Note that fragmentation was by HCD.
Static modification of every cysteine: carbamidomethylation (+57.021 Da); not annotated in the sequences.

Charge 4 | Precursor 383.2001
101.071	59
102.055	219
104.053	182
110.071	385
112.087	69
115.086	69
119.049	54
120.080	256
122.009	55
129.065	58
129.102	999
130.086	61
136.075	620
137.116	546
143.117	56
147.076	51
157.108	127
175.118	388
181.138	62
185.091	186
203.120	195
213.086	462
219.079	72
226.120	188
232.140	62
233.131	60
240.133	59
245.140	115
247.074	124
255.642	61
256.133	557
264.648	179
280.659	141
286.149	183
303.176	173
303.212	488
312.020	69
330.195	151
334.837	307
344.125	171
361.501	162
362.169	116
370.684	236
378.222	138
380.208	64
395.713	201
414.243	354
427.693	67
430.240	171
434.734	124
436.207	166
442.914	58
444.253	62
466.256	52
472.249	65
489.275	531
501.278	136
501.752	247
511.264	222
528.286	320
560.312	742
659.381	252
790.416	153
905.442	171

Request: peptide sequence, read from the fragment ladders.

The precursor ion at m/z 383.2001 carries charge 4+, so its neutral mass is 1528.771 Da.

y-ion series, C-terminus onward, starting at 19.018 (water plus a proton):
y1 175.118: +156.100 = R
y2 303.212: +128.094 = K
y(n) 489.275: +186.063 = a gap that may be W, or A + D, or E + G (this step gives no order)
y(n) 560.312: +71.037 = A
y(n) 659.381: +99.069 = V
y(n) 790.416: +131.035 = M
y(n) 905.442: +115.026 = D
Subtract the last y ion from the whole peptide (MH+): 624.34 = unidentified residues

The b-ion series, read from the N-terminus, with a start of 1.007 (one proton):
b2 286.149: +285.142 = a gap that may be E + R, or V + W (this step gives no order)
b3 414.243: +128.094 = K
b4 528.286: +114.043 = N

The complement of y 905.442 lies 97.06 from b 528.286: P

Partial sequence: <gap 285.142>KNPDMVA<gap 186.063>KR.

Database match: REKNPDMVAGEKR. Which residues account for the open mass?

285.142 = RE (calculated 285.144)
186.063 = GE (calculated 186.064)
Peptide mass: 1528.778 Da (calculated).

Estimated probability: 99%
Peak labels: {"175.118": "y1", "303.212": "y2", "489.275": "y4", "245.140": "y4++", "560.312": "y5", "280.659": "y5++", "659.381": "y6", "330.195": "y6++", "790.416": "y7", "395.713": "y7++", "905.442": "y8", "501.752": "y9++", "334.837": "y9+++", "286.149": "b2", "414.243": "b3", "528.286": "b4", "264.648": "b4++", "370.684": "b6++", "436.207": "b7++", "157.108": "y1-H2O", "472.249": "y4-NH3", "511.264": "b4-NH3", "255.642": "b4-H2O++", "256.133": "b4-NH3++", "362.169": "b6-NH3++", "427.693": "b7-NH3++", "101.071": "internal-AG-CO", "129.065": "internal-AG", "185.091": "internal-PD-CO", "213.086": "internal-PD", "219.079": "internal-DM-CO", "247.074": "internal-DM", "344.125": "internal-PDM", "102.055": "immonium E", "104.053": "immonium M", "112.087": "immonium R-NH3"}